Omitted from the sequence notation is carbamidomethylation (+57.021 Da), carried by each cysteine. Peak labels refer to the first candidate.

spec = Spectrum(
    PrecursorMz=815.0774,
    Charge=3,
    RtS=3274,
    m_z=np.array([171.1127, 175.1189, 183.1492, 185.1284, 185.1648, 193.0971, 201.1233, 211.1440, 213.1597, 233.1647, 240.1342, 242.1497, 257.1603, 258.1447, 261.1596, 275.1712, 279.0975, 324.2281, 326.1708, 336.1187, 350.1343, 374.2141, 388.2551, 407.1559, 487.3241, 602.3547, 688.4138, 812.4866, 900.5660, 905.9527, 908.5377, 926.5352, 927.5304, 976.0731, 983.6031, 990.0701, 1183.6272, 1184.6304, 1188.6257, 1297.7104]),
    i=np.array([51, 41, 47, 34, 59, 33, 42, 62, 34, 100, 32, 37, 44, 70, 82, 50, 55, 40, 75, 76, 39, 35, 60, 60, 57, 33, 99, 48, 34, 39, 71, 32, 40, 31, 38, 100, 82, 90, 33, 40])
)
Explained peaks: GYD internal (336.12); PLD internal (326.17); y2-17 (258.14); GYDA internal (407.16); y3 (388.26); y4 (487.32); b2 (171.11); y2 (275.17); y7 (812.49); y2-18 (257.16); y16^2 (905.95); YDA internal (350.13); ALG internal (242.15); y5 (602.35); y10 (1188.63); y8 (926.54)
Suggested sequence: IGYDAIALGN[+0.9840]HEFDNPLDVLQK [0.80]

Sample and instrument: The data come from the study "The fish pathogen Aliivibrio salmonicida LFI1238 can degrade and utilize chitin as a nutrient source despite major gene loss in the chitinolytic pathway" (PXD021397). Organism: Aliivibrio salmonicida LFI1238. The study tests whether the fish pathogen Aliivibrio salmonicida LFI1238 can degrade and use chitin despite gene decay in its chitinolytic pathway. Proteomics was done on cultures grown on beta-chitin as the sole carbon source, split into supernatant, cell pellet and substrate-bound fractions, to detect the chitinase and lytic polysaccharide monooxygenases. Sample conditions: strain: LFI1238; medium: minimal medium with 1% beta-chitin as sole carbon source; time: mid-exponential phase. Digestion: trypsin. Run on Q Exactive, fragmented with HCD.